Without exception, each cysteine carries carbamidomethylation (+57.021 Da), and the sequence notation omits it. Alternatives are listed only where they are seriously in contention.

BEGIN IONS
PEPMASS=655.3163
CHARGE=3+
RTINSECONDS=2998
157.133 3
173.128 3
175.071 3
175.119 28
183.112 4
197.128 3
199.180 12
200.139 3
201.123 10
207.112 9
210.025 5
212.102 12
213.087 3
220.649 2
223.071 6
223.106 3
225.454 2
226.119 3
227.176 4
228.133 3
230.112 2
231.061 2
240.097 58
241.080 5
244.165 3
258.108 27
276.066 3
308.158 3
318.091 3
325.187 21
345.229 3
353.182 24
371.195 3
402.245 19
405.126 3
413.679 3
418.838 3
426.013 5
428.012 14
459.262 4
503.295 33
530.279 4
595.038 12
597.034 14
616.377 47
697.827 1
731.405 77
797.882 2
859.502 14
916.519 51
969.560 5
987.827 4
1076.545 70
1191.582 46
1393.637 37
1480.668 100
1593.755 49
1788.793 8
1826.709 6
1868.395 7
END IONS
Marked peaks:
173.128  internal-LS-CO
175.071  internal-SS
175.119  y_1
183.112  internal-LS-H2O
199.180  internal-IL-CO
201.123  internal-LS
227.176  internal-IL
228.133  internal-GAV
230.112  a_2
231.061  internal-DD
240.097  b_2-H2O
241.080  b_2-NH3
258.108  b_2
276.066  internal-DC
318.091  internal-SDD
345.229  y_3
353.182  b_3-H2O
371.195  b_3
402.245  y_4
405.126  internal-SSDD
503.295  y_5
616.377  y_6
731.405  y_7
859.502  y_8
916.519  y_9
1076.545  y_10
1191.582  y_11
1393.637  y_13
1480.668  y_14
1593.755  y_15
Best match: EQILSSDDCGKDLTGAVR (0.99)
Explained intensity: 81%; Backbone bonds with an ion: 14 of 17; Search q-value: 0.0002; Order not shown by the fragments: E1-Q2, S6-D7, A16-V17

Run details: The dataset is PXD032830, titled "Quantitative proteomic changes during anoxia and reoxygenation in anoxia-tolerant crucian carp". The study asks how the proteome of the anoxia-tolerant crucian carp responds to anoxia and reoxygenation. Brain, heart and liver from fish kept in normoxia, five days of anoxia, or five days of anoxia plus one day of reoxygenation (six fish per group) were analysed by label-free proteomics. Experimental condition: organism: Carassius carassius. Digestion: trypsin. The experiment used Q Exactive as its mass spectrometer.